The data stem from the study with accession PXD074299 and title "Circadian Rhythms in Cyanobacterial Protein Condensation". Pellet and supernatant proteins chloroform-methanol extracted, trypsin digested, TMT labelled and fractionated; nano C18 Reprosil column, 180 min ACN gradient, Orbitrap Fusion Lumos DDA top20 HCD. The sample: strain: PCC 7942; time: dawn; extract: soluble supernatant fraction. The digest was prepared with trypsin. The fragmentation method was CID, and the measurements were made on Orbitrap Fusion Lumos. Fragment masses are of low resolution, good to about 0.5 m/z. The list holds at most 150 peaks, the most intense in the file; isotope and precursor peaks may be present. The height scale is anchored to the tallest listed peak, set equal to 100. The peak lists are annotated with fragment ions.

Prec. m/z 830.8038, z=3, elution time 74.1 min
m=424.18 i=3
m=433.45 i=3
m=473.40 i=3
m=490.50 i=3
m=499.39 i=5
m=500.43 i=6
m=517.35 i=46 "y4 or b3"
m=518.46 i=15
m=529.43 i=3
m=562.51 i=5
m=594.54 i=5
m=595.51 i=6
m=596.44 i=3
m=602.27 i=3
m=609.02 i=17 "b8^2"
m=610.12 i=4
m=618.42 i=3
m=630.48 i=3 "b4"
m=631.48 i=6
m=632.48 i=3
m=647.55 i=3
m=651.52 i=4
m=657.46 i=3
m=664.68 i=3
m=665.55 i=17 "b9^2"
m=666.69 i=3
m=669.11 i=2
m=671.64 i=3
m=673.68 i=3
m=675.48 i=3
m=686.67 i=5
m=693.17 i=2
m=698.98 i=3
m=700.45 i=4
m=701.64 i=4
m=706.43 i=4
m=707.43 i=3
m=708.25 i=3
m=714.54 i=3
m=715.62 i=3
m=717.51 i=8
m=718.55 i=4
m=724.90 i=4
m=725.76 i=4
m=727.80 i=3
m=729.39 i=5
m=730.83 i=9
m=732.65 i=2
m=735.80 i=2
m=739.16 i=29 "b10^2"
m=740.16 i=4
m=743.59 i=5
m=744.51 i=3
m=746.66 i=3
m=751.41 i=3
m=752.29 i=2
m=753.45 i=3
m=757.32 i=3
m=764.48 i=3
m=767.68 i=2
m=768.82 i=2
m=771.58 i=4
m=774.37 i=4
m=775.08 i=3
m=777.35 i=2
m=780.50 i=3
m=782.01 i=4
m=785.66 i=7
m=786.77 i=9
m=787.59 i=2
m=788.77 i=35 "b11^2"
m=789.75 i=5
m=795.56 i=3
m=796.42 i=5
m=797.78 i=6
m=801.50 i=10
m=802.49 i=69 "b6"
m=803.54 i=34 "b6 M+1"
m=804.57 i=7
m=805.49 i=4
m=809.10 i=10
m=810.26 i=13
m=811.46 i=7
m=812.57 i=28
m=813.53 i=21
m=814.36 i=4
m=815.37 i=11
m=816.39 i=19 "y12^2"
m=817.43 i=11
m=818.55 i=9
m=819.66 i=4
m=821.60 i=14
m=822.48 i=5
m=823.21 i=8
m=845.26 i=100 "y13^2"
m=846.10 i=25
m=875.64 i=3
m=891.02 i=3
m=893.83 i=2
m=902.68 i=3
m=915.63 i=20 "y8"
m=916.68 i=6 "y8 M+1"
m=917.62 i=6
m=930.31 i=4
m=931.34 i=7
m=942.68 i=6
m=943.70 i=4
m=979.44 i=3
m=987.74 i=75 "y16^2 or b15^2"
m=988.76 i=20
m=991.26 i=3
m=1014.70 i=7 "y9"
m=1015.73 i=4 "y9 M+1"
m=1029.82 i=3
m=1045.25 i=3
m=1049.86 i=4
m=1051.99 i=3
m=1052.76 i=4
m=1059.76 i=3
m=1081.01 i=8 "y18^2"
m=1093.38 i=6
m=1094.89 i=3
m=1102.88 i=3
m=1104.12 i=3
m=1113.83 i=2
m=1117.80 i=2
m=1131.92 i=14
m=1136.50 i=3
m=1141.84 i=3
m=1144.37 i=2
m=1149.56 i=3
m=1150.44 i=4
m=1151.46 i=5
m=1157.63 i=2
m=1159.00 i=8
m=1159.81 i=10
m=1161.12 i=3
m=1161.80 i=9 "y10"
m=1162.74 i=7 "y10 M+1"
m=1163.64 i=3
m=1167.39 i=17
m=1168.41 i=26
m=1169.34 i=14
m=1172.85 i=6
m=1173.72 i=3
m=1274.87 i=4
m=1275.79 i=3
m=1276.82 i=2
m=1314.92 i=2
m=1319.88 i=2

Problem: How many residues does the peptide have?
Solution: 19 amino acid residues.

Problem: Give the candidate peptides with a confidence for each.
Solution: [TMT6plex]-TGEIGDGK[TMT6plex]IFVSPVDQTIR
How sure: 0.99
Not ruled out: none in contention